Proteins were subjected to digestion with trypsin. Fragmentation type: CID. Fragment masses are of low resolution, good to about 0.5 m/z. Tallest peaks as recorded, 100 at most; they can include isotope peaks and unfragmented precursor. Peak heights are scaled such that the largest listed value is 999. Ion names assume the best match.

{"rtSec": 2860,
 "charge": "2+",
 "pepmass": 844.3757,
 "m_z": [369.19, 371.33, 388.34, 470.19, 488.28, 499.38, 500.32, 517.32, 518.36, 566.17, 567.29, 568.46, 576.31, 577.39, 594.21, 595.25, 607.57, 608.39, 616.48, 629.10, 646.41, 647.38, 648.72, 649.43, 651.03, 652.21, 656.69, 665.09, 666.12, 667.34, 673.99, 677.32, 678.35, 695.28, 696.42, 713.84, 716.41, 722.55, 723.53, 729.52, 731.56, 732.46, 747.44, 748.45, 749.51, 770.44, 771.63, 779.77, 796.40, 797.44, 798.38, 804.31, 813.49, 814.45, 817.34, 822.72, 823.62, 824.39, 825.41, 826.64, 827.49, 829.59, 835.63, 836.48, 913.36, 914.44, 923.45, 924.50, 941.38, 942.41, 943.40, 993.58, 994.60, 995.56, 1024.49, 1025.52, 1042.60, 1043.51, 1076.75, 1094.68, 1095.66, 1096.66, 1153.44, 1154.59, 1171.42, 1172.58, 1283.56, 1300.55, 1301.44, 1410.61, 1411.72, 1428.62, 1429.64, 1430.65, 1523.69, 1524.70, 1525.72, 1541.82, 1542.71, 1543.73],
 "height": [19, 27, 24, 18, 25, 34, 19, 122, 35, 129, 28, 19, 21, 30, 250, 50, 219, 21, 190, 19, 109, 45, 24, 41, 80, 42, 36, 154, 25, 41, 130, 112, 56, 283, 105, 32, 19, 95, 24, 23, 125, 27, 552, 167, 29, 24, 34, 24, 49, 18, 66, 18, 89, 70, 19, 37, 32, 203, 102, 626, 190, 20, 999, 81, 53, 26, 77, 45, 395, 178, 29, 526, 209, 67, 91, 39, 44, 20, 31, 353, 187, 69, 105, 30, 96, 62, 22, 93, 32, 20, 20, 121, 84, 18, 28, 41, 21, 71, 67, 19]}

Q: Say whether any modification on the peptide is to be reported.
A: Yes, this peptide has cyclisation to pyroglutamate on the N-terminus.

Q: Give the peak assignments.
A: y3-NH3 = 371.33; y3 = 388.34; y4-H2O = 499.38; y4 = 517.32; y4 isotope = 518.36; a5 = 566.17; b5-H2O = 576.31; b5 = 594.21; b5 isotope = 595.25; y10-H2O++ = 607.57; y10++ = 616.48; y5 = 646.41; y5 isotope = 647.38; b11++ = 651.03; y11-H2O++ = 665.09; a6 = 667.34; y11++ = 673.99; b6-H2O = 677.32; b6 = 695.28; b6 isotope = 696.42; y12-H2O++ = 722.55; y6-H2O = 729.52; y12++ = 731.56; y6 = 747.44; y6 isotope = 748.45; b7-H2O = 824.39; b7-H2O isotope = 825.41; prec-H2O++ = 835.63; b8-H2O = 923.45; b8 = 941.38; b8 isotope = 942.41; y8 = 993.58; y8 isotope = 994.60; b9-H2O = 1024.49; b9 = 1042.60; b9 isotope = 1043.51; y9 = 1094.68; y9 isotope = 1095.66; b10-H2O = 1153.44; b10 = 1171.42; b10 isotope = 1172.58; b11-NH3 = 1283.56; b11 = 1300.55; b11 isotope = 1301.44; b12-H2O = 1410.61; b12 = 1428.62; b12 isotope = 1429.64; b13-H2O = 1523.69; b13-NH3 = 1524.70; b13-NH3 isotope = 1525.72; b13 = 1541.82; b13 isotope = 1542.71

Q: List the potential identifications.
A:
1. (pyro)-QDDDHTFVTEEQIK	high, 99%

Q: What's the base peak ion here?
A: The ion prec-H2O++ accounts for m/z 835.63: the whole peptide after loss of water.

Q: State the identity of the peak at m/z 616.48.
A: You are looking at y10++ at m/z 616.48, which corresponds to the last 10 residues (HTFVTEEQIK), charge 2+.

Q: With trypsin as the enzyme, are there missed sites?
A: Zero.